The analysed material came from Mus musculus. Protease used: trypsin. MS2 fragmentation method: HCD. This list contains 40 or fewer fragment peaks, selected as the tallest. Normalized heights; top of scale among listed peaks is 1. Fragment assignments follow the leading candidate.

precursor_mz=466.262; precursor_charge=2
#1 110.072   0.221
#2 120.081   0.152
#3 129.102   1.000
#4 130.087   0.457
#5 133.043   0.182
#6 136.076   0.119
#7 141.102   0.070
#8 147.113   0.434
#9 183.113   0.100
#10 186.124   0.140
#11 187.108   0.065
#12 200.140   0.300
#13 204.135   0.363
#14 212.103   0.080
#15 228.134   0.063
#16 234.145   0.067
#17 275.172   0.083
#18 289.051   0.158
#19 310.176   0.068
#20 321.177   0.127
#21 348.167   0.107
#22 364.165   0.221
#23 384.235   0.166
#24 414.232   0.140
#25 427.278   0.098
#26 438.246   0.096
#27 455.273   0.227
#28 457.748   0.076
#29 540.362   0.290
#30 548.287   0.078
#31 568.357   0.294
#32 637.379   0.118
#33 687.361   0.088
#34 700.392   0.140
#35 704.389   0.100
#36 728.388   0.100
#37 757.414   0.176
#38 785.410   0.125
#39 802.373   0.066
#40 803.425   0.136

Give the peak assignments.
y1-H2O 129.102
y1-NH3 130.087
immonium C(cam) 133.043
y1 147.113
y2-H2O 186.124
y2-NH3 187.108
a2 200.140
y2 204.135
b2 228.134
y3 364.165
b3 384.235
a4 427.278
b4-NH3 438.246
b4 455.273
parent-NH3^2 457.748
a5 540.362
y5 548.287
b5 568.357
y6-NH3 687.361
a6 700.392
y6 704.389
b6 728.388
a7 757.414
b7 785.410

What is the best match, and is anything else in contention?
1. NIRAIC(+57.02)GK | near certain

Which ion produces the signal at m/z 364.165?
Identity of m/z 364.165: y3 - the last 3 residues (CGK), charge 1+.